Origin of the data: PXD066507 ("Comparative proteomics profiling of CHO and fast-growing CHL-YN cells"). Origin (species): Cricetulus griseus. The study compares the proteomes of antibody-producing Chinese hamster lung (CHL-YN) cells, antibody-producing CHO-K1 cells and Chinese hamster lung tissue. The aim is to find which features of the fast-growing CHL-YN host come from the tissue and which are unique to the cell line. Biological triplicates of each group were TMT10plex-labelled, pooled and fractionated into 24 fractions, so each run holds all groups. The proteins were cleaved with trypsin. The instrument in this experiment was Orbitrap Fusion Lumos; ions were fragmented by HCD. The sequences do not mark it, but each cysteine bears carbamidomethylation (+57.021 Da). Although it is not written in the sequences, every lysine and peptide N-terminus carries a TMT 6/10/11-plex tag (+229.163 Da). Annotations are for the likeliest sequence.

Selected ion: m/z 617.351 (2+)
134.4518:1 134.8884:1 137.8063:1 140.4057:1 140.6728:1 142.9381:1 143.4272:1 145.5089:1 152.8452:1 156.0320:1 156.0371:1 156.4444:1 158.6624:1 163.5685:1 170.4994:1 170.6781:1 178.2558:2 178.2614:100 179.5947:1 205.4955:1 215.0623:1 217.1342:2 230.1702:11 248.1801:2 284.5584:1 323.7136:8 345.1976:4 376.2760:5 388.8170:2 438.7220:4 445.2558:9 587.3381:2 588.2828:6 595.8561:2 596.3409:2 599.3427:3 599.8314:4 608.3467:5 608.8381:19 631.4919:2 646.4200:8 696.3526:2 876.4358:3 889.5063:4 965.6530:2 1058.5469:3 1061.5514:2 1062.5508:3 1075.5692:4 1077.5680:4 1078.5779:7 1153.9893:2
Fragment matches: 376.2760 [y1] | 646.4200 [y4] | 323.7136 [y4(2+)] | 889.5063 [y6] | 445.2558 [y6(2+)] | 345.1976 [b1] | 588.2828 [b3] | 608.3467 [precursor-H2O(2+)] | 608.8381 [precursor-NH3(2+)] | 230.1702 [cleaved tag]
Likeliest peptide: DQDGGRK [45%] or something unlisted [55%]
Precursor neutral mass: 1232.687 Da